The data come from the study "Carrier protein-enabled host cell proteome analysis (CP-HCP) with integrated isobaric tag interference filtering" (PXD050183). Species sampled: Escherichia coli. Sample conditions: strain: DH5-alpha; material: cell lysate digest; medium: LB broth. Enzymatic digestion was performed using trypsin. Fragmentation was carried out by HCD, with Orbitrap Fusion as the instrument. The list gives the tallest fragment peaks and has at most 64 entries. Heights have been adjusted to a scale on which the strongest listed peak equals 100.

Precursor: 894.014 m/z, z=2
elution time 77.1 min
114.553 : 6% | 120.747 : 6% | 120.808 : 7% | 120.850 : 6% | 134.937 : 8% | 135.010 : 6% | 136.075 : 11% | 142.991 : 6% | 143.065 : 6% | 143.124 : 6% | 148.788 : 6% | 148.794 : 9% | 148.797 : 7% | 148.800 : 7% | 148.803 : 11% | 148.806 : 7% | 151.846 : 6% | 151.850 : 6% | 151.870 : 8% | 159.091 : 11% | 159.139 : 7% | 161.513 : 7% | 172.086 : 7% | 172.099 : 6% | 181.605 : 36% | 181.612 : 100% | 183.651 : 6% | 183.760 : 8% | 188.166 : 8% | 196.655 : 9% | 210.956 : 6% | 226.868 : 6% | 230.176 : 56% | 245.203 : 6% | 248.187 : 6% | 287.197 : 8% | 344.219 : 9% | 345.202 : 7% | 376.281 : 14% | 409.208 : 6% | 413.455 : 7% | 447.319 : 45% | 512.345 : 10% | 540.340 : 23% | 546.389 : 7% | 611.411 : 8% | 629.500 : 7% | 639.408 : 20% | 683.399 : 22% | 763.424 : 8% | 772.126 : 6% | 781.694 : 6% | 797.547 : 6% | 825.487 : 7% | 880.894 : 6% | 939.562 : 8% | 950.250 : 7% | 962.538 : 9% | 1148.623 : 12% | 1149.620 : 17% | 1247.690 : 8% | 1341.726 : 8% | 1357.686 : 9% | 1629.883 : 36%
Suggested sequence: [+229.1629]-GGPVVWLSEADAK[+229.1629]
Confidence: 0.99
Mods: a TMT 6/10/11-plex tag on the N-terminus and a TMT 6/10/11-plex tag on K13
Elemental formula: C76[13C]8H133N17[15N]2O23
Calculated monoisotopic mass: 1786.0031 Da
Backbone bonds with an ion: 7 of 12
Protein's organism: Escherichia coli
Precursor neutral mass: 1786.013 Da
Explained peaks: {"376.281": "y1 +K[+229.1629]", "447.319": "y2 +A", "962.538": "y7", "1148.623": "y8 +W", "1247.690": "y9 +V", "287.197": "b1 +[+229.1629]-G", "344.219": "b2 +G", "540.340": "b4 +PV", "639.408": "b5 +V", "825.487": "b6 +W", "512.345": "a4", "611.411": "a5", "159.091": "Imm-W", "1149.620": "y8 iso1"}